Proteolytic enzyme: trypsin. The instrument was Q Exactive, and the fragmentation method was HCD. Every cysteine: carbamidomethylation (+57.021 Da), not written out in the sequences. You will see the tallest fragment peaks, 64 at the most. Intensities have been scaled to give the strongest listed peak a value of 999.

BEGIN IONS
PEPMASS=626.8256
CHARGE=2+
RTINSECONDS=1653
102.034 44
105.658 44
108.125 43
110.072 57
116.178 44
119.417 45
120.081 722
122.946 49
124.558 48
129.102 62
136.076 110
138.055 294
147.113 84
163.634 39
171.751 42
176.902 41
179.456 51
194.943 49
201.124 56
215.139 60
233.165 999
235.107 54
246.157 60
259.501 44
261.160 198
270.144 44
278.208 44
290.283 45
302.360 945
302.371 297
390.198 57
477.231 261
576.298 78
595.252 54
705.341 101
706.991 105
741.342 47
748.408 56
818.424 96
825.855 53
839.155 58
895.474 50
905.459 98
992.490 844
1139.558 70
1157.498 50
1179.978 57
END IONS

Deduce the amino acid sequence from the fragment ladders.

Precursor m/z 626.8256, charge 2+, neutral mass 1251.637 Da.

y series, read from the C-terminus, beginning at water plus a proton (19.018):
y1 147.113: +128.095 = K
y3 390.198: +243.085 = perhaps D + Q, or E + N, or G + W (order unknown)
y4 477.231: +87.033 = S
y5 576.298: +99.067 = V
y6 705.341: +129.043 = E
y7 818.424: +113.083 = L/I
y8 905.459: +87.035 = S
y9 992.490: +87.031 = S
y10 1139.558: +147.068 = F
From the last y ion up to MH+: 113.09 = L/I

These singly charged ions give only part of the sequence: LFSSLEVS[gap 243.085]K. L stands for leucine or isoleucine, which have the same mass.

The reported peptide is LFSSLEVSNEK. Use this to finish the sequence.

NE accounts for the 243.085 gap (calc. 243.086).
Calculated mass 1251.635 Da; observed 1251.637 Da.

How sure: 0.99
Peak identities:
a2 233.165
y9 992.490
imm. F 120.081
y4 477.231
b2 261.160
y6 705.341
y8 905.459
y7 818.424
y1 147.113
y5 576.298
y10 1139.558
y1-H2O 129.102
y3 390.198
int SL 201.124
int FS 235.107